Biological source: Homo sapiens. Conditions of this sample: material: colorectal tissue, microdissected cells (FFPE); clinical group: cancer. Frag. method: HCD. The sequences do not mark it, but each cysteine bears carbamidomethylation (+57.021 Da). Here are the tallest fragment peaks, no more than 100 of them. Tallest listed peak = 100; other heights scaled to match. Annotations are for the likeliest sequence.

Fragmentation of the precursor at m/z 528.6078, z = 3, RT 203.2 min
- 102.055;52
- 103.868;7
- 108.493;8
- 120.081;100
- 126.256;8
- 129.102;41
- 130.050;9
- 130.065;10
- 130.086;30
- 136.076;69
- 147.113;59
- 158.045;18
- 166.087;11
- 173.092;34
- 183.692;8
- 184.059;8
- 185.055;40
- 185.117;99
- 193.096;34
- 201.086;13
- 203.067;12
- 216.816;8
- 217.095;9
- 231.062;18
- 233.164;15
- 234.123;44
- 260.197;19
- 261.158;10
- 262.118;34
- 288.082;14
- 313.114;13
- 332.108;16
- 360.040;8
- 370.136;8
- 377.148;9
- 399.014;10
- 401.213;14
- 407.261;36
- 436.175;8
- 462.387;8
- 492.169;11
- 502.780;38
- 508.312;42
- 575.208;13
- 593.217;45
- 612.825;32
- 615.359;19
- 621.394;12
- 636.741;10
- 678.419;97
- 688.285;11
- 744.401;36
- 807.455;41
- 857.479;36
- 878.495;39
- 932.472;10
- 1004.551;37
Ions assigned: 120.081 [imm(F)] | 678.419 [y6] | 147.113 [y1] | 102.055 [imm(E)] | 593.217 [b5] | 234.123 [a2] | 508.312 [y4] | 129.102 [y1-18] | 807.455 [y7] | 878.495 [y8] | 407.261 [y3] | 173.092 [AE-28 internal] | 262.118 [b2] | 130.086 [y1-17] | 260.197 [y2] | 231.062 [DD internal] | 332.108 [DDT internal] | 233.164 [FI-28 internal] | 201.086 [AE internal] | 575.208 [b5-18] | 621.394 [y5] | 203.067 [DD-28 internal] | 688.285 [b6-18] | 492.169 [b4] | 261.158 [FI internal] | 377.148 [b3]
Best match: NFDDTIAEGITFIK
Posterior probability: 0.90
Not ruled out: none
Modifications: none
Molecular formula: C72H110N16O24
Monoisotopic mass: 1582.7879 Da
Species: Homo sapiens
Observed mass: 1582.802 Da
Order not fixed by the main ion series: N1-F2